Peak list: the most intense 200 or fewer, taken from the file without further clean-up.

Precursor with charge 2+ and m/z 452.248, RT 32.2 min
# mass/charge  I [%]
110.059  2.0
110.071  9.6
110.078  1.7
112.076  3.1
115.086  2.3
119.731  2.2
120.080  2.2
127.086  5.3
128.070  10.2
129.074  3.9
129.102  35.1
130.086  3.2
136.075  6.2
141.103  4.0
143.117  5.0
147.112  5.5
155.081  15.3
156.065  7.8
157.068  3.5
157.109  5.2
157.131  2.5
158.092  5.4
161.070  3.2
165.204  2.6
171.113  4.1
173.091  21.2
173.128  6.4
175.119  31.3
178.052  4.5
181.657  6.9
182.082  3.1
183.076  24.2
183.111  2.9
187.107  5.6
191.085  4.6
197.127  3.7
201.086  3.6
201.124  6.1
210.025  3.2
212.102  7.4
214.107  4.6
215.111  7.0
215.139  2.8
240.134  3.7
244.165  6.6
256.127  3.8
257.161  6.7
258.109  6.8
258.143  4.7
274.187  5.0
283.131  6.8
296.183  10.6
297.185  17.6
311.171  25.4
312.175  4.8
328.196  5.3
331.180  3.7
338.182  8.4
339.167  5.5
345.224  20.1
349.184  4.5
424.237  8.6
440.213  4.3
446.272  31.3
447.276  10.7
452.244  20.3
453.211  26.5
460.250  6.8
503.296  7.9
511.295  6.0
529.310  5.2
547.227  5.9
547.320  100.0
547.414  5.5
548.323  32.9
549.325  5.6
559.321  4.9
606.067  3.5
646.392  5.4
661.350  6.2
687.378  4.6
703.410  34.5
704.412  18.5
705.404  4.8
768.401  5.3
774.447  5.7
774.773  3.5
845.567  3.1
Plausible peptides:
#1 EAGVTTAVR | 99%
Mods: none; Monoisotopic mass: 902.4821 Da; From protein: Uncharacterized oxidoreductase Rv3410c (guaB3, P9WKI5); Residues: 132-140
Peak labels: int AV-28 (143.117); y1-18 (157.109); y1-17 (158.092); int AV (171.113); a2 (173.091); int VT-28 (173.128); y1 (175.119); b2-18 (183.076); b2 (201.086); int VT (201.124); int GVT-18 (240.134); y2-17 (257.161); b3 (258.109); int GVT (258.143); y2 (274.187); y3-17 (328.196); b4-18 (339.167); y3 (345.224); b5-18 (440.213); y4 (446.272); y4 isotope (447.276); y5-18 (529.310); y5 (547.320); y5 isotope (548.323); y5 2nd isotope (549.325); y6 (646.392); y7 (703.410); y7 isotope (704.412); y8 (774.447)

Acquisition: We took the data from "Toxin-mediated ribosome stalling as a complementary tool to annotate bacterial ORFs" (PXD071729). Organism(s): Mycobacterium tuberculosis H37Rv. Proteins were proteolysed with trypsin. Mass spectrometer: Orbitrap Eclipse.